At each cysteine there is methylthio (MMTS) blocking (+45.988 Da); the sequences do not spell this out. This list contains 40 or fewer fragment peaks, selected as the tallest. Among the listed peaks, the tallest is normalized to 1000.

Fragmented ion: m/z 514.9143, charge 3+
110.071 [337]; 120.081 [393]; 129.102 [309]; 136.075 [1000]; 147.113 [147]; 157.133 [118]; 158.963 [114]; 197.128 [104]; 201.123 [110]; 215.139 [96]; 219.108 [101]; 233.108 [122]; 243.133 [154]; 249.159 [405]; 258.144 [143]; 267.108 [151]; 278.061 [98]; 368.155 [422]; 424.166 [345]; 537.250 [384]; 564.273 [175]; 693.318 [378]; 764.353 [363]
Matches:
* HETPVEALELCQK - high, 99%
Mods: only the fixed ones
Calculated monoisotopic mass: 1541.7218 Da
Matched intensity: 62%
Cleavages seen: 9 of 12
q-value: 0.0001
Organism: Saccharomyces cerevisiae
Measured neutral mass: 1541.721 Da
Order taken from the database: H1-E2, L8-E9, C11-Q12
What each peak is: 147.11 is y1; 424.17 is y3; 537.25 is y4; 267.11 is b2; 368.16 is b3; 233.11 is b4++; 564.27 is b5; 693.32 is b6; 764.35 is b7; 129.10 is y1-H2O; 258.14 is y2-NH3; 197.13 is int. PV; 215.14 is int. LE-CO; 243.13 is int. LE; 278.06 is int. CQ; 110.07 is imm H

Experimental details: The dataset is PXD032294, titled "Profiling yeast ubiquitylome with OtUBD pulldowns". Sampled organism(s): Saccharomyces cerevisiae. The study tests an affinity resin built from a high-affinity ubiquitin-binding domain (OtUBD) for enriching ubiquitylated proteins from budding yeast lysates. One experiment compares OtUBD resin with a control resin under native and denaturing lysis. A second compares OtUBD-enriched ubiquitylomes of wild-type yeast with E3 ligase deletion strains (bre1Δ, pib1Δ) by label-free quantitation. Recorded for this sample: material: whole cell lysate, affinity pulldown eluate; medium: YPD; time: mid-exponential phase. Protease: trypsin. Instrument of acquisition: Q Exactive.